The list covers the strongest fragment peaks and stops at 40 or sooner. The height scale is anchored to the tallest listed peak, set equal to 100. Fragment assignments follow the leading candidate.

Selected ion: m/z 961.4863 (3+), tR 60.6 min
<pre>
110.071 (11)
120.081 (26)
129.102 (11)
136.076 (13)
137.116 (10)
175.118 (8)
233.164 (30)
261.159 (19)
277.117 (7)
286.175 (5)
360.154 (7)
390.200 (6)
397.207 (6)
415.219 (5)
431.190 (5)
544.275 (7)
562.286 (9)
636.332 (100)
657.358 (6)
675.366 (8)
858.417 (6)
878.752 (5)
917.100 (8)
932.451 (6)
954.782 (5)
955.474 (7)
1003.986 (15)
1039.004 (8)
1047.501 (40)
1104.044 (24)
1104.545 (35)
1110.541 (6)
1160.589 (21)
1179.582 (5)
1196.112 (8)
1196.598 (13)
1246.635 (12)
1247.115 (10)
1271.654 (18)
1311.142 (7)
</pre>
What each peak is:
- 175.118: y1+
- 1271.654: y10+
- 636.332: y10++
- 858.417: y14++
- 1003.986: y17++
- 1047.501: y18++
- 1104.044: y19++
- 1160.589: y20++
- 1196.112: y21++
- 1246.635: y22++
- 1311.142: y23++
- 261.159: b2+
- 390.200: b3+
- 562.286: b5+
- 675.366: b6+
- 1039.004: y18-NH3++
- 544.275: b5-H2O+
- 657.358: b6-H2O+
- 233.164: a2+
- 955.474: prec-NH3+++
- 277.117: int. FE
- 286.175: int. TAL
- 415.219: int. ETAL
- 110.071: immonium H
- 120.081: immonium F
- 136.076: immonium Y
- 1104.545: y19++ M+1
Potential peptides:
* LFETALLSSGFSLEDPQTHSNRIYR at M+1 (confidence 90%)
Molecular formula: C128H197N35O41 | Explained intensity: 83% | Protein match: Heat shock protein HSP 90-beta (HSP90AB1, P08238) | Location: 658-682 | Species: Homo sapiens | Measured neutral mass: 2881.437 Da (M+1 peak) | Stretches of unproven order: L1-F2, S9-F11, S12-D15, P16-Y24

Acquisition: Biological source: Homo sapiens. SILAC-labelled cell lysates mixed, limited proteolysis with proteinase K followed by trypsin (double digestion) or trypsin only (single digestion); bottom-up LC-MS/MS on a Q Exactive, three technical injections per biological replicate. Precursor fragmentation: HCD.